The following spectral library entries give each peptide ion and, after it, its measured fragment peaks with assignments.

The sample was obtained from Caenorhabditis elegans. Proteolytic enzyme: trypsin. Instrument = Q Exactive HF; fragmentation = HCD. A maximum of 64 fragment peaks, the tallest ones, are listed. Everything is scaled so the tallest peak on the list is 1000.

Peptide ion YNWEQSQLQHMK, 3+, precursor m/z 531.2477
  136.0759 1000 = imm. Y
  157.1337 391
  120.0810 374
  159.0921 266 = imm. W
  129.1023 230 = y1-18
  185.1285 230
  110.0715 207 = imm. H
  215.1387 179
  233.0921 177
  243.1337 171
  147.1130 161 = y1
  819.4424 158
  634.3438 156
  876.4667 150
  130.0651 147
  278.1140 115 = b2
  415.2119 114 = y3
  197.1289 105
  871.4491 96 = y7
  656.3586 93 = y5
  130.0867 92 = y1-17
  119.0491 87
  690.3931 86
  495.2289 82
  543.2719 79 = y4
  476.2654 78
  982.4784 77 = y8-17
  273.1346 76 = int NW-28
  278.1533 74 = y2
  948.4833 73
  999.5098 73 = y8
  170.0596 67
  314.1712 66
  175.1190 46
  216.1000 46 = int QS
  747.4282 45
  261.0871 43 = b2-17
  447.1709 42 = b3-17
  301.1313 42 = int NW
  304.1624 37
  459.7052 37
  240.0976 36
  185.1654 36
  269.1055 36 = int HM
  526.2509 36 = y4-17
  347.1917 34
  274.1872 31
  609.2742 31
  250.1196 30 = a2
  284.1044 30
  288.1338 30 = int WE-28
  129.0657 29
  779.4329 29
  379.2090 28 = int LQH
  316.1302 27 = int WE
  157.1454 27
  503.2776 27
  249.0986 26
  491.7473 26 = y8-17^2
  657.8198 25 = y10^2
  187.1436 25
  547.3175 23
  445.7061 22
  299.1034 22
Assignment confidence: 99%

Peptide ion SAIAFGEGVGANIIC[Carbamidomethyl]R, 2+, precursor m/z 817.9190
  803.4230 1000 = y7
  1145.5709 933 = y11
  800.4167 717
  272.1612 695 = b3
  1292.6292 640 = y12
  959.5080 530 = y9
  343.1971 351 = b4
  175.1187 323 = y1
  335.1487 321 = y2
  1363.6764 319 = y13
  799.4335 267
  331.1979 191
  299.0617 169
  228.6662 156
  120.0806 155 = imm. F
  136.0755 146
  355.0698 142
  1088.5585 142 = y10
  801.4091 140
  357.0669 134
  1092.5739 134
  359.1689 125
  242.1486 120
  902.4704 118
  244.0925 116 = int GEG
  448.2327 115 = y3
  244.1650 113 = a3
  227.1394 111
  675.3613 110 = y5
  239.0939 109
  325.1876 106 = b4-18
  185.1275 103 = int AI
  159.0759 90 = b2
  129.1023 87
  167.0550 86
  223.1084 82
Assignment confidence: 99%